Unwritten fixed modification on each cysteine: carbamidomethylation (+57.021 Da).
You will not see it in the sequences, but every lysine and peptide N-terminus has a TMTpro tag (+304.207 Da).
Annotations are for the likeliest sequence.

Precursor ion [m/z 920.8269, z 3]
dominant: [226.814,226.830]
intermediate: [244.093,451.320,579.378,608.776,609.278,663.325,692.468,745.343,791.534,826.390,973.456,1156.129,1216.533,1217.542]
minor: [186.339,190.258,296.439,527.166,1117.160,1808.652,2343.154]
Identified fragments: y1 (451.320); y2 (579.378); b3 (663.325); y3 (692.468); y4 (791.534); b4 (826.390); b5 (973.456); b7 (1216.533); b7 iso1 (1217.542)
Best hit: ENDYFQDLAQDINVVLQK (0.90)
Intensity explained: 39%
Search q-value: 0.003
Protein match: HAMP domain-containing protein (Bd2998, Q6MIZ6)
Measured neutral mass: 2759.459 Da

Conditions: Origin (species): Bdellovibrio bacteriovorus HD100. Sample conditions: strain: HD100 and K-12 MG1655; material: cell pellet; genotype: wild type; medium: Ca/HEPES buffer. The peptides come from proteins digested with trypsin. The measurements were made on Orbitrap Fusion Lumos.